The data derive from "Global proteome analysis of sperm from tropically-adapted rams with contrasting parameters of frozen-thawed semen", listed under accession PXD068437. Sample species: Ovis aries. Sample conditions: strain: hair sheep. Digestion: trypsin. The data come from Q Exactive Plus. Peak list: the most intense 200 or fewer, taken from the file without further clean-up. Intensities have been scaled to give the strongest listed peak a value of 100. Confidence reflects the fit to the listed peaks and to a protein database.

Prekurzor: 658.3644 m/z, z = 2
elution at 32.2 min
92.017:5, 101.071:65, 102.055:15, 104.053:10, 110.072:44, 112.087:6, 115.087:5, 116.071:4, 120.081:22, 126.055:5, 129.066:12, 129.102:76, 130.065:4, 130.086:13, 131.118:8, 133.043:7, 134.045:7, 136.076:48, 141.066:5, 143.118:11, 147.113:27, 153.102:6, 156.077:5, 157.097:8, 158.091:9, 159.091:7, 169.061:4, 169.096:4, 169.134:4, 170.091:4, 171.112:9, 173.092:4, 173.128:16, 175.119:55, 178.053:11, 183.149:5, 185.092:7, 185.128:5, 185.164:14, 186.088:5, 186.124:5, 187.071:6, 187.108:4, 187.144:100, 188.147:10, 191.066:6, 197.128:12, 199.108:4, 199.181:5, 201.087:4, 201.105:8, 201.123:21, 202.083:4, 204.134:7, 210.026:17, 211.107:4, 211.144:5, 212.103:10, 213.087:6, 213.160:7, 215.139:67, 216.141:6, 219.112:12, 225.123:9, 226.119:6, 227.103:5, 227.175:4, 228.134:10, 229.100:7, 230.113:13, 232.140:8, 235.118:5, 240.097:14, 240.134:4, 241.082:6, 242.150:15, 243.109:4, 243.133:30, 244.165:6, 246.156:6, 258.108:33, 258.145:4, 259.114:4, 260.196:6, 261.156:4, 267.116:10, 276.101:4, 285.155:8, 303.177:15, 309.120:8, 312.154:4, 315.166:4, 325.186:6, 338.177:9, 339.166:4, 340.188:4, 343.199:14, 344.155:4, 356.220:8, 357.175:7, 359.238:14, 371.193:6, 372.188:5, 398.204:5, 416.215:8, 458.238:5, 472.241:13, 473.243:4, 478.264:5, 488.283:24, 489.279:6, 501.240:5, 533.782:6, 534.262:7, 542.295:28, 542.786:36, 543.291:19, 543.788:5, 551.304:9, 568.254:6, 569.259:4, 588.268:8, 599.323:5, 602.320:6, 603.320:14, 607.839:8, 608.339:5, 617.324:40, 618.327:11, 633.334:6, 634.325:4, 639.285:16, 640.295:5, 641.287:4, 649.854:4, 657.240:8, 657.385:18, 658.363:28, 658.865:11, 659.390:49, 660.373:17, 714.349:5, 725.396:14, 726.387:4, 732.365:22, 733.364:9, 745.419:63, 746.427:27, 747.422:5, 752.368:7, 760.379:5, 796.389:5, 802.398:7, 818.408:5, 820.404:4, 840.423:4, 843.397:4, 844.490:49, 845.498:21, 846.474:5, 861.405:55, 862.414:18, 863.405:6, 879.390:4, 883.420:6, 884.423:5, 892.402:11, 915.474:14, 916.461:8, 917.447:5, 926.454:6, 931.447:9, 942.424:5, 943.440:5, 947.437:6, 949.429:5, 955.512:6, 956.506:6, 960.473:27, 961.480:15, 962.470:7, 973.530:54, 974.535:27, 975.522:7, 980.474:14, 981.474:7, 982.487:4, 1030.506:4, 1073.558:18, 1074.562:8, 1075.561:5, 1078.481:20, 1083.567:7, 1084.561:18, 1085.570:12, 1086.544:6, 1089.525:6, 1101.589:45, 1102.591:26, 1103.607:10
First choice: TLQEVKEEIAR - 99%
Mods: none; Molecular formula: C56H98N16O20; Calculated mass: 1314.7143 Da; Precursor mass error: -0.1 ppm; Share of listed intensity explained: 40%; Bonds covered: 10 of 10; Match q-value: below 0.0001; Order not shown by the fragments: none
Identified fragments:
187.144: a2
215.139: b2
101.071: imm(Q)
745.419: y6
175.119: y1
973.530: y8
844.490: y7
1101.589: y9
617.324: y5
542.786: y9-NH3^2
658.363: parent^2
542.295: y9-H2O^2
974.535: y8 13C
746.427: y6 13C
1102.591: y9 13C
488.283: y4
845.498: y7 13C
543.291: y9-NH3^2 13C
1084.561: y9-NH3
102.055: imm(E)
359.238: y3
343.199: b3
472.241: b4
197.128: b2-H2O
1085.570: y9-NH3 13C
618.327: y5 13C
658.865: parent^2 13C
188.147: a2 13C
551.304: y9^2
158.091: y1-NH3
607.839: y10^2
357.175: int QEV
1083.567: y9-H2O
325.186: b3-H2O
216.141: b2 13C
246.156: y2
955.512: y8-H2O
371.193: int LQE
956.506: y8-H2O 13C
112.087: imm(R-NH3)
543.788: y9-NH3^2 13C2
608.339: y10^2 13C
478.264: y8-H2O^2
473.243: b4 13C
339.166: int QEV-H2O
649.854: parent-NH3^2